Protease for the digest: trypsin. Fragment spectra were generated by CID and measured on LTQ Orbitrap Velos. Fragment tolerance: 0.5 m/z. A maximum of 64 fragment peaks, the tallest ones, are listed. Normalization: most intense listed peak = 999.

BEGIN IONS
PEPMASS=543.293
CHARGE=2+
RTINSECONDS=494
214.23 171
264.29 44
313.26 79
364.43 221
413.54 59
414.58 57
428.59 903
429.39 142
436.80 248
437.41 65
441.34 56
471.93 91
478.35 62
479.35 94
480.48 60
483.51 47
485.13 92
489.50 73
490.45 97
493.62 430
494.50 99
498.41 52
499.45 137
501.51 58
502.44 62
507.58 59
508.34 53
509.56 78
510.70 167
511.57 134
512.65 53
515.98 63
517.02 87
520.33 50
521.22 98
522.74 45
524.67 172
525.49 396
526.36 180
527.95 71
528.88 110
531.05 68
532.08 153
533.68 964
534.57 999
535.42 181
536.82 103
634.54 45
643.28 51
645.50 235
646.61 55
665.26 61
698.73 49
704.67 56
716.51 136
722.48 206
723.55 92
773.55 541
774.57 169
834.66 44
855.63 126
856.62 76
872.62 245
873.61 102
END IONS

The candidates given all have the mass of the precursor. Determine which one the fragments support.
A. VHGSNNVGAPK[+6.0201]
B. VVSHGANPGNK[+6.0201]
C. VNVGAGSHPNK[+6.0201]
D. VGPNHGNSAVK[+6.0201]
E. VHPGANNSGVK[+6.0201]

Answer: C
A count of matched b and y ions gives 1 for A, 4 for B, 13 for C, 3 for D and 3 for E.

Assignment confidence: 99%
Fragment annotation: 214.23: b2, 313.26: b3, 364.43: y3, 436.80: y9(2+), 441.34: b5, 498.41: b6, 501.51: y4, 534.57: precursor-H2O(2+), 645.50: y6, 646.61: y6 iso1, 716.51: y7, 722.48: b8, 723.55: b8 iso1, 773.55: y8, 774.57: y8 iso1, 872.62: y9, 873.61: y9 iso1